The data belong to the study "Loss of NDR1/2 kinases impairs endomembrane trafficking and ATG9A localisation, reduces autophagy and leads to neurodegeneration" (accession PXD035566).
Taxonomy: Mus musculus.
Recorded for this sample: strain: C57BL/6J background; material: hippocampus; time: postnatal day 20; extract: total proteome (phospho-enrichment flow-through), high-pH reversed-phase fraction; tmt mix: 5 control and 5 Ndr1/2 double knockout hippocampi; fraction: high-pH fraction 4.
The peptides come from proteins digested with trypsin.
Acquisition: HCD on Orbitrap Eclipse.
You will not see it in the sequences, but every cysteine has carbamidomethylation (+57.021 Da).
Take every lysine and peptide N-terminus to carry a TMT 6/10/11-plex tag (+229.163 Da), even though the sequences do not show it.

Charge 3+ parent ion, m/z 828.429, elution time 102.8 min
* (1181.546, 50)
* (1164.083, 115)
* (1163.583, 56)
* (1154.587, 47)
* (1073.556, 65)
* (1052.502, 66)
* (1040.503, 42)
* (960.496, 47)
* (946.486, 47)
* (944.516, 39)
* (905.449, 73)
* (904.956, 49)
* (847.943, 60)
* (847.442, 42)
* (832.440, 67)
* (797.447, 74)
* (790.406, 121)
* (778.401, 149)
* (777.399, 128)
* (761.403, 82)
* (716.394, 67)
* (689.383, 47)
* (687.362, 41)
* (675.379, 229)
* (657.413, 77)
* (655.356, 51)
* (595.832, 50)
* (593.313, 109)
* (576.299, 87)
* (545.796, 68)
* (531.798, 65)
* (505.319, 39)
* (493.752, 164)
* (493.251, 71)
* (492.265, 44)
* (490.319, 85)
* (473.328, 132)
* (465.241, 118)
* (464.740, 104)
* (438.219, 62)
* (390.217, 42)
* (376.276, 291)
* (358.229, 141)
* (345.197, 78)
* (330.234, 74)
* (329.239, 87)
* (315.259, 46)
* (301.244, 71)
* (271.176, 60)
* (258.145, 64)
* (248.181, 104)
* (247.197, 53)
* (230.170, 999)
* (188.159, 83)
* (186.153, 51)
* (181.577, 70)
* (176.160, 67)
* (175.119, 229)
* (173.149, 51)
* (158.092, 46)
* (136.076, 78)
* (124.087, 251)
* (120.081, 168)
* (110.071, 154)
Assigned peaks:
* 120.08 = imm F
* 158.09 = y1-NH3
* 175.12 = y1
* 230.17 = tag ion
* 271.18 = y2-NH3
* 301.24 = a1
* 329.24 = b1
* 545.80 = b7++
* 675.38 = y7
* 716.39 = b10++
* 790.41 = y8
* 797.45 = b5-NH3
* 847.44 = b12++
* 847.94 = b12++ isotope
* 904.96 = b13++
* 944.52 = b6-NH3
* 1040.50 = b17-NH3++
* 1052.50 = y10
* 1073.56 = b7-NH3
* 1181.55 = y11
Putative IDs:
1. VSNQRFEVIEFDDGSGSVLR - 90%
PTMs: only the fixed ones
Elemental formula: C105[13C]4H172N29[15N]O36
Theoretical neutral mass: 2482.2655 Da
Backbone bonds with an ion: 7 of 19
Source protein: Receptor-type tyrosine-protein phosphatase delta (Ptprd, Q64487)
Position in protein: 64-83